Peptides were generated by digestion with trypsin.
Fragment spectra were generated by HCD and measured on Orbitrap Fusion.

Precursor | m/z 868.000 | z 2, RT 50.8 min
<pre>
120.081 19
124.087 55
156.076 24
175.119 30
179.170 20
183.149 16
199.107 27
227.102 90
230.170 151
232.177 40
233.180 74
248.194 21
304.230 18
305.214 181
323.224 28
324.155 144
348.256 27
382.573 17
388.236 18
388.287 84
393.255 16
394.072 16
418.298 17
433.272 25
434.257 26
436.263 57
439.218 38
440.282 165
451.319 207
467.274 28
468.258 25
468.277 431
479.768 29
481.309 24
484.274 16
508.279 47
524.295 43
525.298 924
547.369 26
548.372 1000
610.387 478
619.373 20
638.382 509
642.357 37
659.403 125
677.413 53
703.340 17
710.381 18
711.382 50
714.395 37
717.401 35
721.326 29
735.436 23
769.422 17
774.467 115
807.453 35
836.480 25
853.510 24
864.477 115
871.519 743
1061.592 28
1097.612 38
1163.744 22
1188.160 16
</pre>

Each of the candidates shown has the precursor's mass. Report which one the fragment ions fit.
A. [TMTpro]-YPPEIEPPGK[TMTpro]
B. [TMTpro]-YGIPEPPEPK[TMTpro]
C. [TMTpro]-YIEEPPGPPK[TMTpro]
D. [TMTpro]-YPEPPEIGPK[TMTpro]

Choice B ([TMTpro]-YGIPEPPEPK[TMTpro]).

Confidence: near certain, 99%
Annotation:
451.319	y1+
548.372	y2+
677.413	y3+
774.467	y4+
871.519	y5+
436.263	y5++
1097.612	y7+
468.277	b1+
525.298	b2+
638.382	b3+
735.436	b4+
864.477	b5+
659.403	y3-H2O+
853.510	y5-H2O+
440.282	a1+
610.387	a3+
836.480	a5+
199.107	internal PE-CO
227.102	internal PE
324.155	internal PEP
305.214	cleaved tag